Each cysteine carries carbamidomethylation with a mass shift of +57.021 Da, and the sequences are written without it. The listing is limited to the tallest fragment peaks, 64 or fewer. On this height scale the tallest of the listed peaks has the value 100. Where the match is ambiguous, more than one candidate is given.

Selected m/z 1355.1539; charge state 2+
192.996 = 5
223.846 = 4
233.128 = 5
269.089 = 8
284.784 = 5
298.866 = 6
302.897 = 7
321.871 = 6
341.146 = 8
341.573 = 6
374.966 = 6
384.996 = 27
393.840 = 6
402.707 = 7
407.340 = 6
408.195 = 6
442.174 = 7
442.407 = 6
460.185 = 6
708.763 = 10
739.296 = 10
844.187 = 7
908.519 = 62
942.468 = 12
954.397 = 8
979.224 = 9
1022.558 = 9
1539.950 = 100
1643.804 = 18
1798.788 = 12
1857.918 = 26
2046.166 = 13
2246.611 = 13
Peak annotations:
y8 908.519
y9 +N 1022.558
y16 1857.918
b7 739.296
Candidate: DFFGGSQLSQFMDQVNPLAELTHK
Posterior probability: 60%
Neutral mass: 2708.293 Da

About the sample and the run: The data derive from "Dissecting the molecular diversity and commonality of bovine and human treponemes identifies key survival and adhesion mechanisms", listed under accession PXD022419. Recorded for this sample: organism: Treponema phagedenis; material: cell pellet. Enzymatic digestion was performed using trypsin. The data come from Q Exactive.